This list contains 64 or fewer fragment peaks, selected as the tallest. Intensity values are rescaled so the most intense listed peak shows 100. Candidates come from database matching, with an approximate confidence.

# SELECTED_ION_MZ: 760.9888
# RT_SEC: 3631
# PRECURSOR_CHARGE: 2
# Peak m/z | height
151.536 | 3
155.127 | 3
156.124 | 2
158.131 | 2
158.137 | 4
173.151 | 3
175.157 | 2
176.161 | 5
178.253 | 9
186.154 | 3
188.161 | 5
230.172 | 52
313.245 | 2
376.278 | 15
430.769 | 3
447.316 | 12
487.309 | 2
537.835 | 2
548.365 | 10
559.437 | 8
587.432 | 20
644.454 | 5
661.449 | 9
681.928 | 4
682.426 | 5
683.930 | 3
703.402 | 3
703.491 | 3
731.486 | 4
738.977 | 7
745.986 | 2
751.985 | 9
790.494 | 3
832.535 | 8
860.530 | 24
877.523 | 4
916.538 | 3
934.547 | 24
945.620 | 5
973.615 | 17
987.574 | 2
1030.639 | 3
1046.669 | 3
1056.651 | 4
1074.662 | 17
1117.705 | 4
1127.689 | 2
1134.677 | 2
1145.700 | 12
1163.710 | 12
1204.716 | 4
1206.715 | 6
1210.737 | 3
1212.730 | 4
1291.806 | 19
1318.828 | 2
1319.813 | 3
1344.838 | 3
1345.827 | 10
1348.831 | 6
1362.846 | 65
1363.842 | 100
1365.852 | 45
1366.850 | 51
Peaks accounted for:
m/z 230.172: intact tag
m/z 376.278: y1
m/z 430.769: b4++
m/z 447.316: y2
m/z 487.309: b5++
m/z 537.835: b6++
m/z 548.365: y3
m/z 559.437: a1
m/z 587.432: b1
m/z 644.454: b2
m/z 661.449: y4
m/z 703.491: a3
m/z 731.486: b3
m/z 751.985: p-H2O++
m/z 790.494: y5
m/z 832.535: a4
m/z 860.530: b4
m/z 877.523: y6
m/z 916.538: y7-H2O
m/z 934.547: y7
m/z 945.620: a5
m/z 973.615: b5
m/z 1046.669: a6
m/z 1056.651: b6-H2O
m/z 1074.662: b6
m/z 1117.705: a7
m/z 1127.689: b7-H2O
m/z 1145.700: b7
Match: (+229.16)-K(+229.16)GSELTAK(+229.16)
Conf.: almost certain, 99%
Next best: n/a
Modifications: a TMT 6/10/11-plex tag on the N-terminus, a TMT 6/10/11-plex tag on K1 and a TMT 6/10/11-plex tag on K8 | Theoretical neutral mass: 1519.9542 Da | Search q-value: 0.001 | Species: Desulfitobacterium hafniense | Residues whose order the peaks leave open: none

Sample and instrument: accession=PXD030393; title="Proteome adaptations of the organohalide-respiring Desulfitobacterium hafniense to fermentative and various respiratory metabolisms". Sample source (organism): Desulfitobacterium hafniense DCB-2. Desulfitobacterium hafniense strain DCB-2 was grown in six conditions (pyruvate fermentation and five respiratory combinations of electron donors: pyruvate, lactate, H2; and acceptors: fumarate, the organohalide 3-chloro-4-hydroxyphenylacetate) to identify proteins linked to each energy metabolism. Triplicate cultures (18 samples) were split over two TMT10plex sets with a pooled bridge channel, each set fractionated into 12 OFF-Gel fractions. Sample conditions: strain: DCB-2; material: cells; extract: OFF-Gel peptide fraction; fraction: 11. The peptides come from proteins digested with trypsin. Mass spectrometer: Orbitrap Fusion Lumos. Fragmentation method: HCD.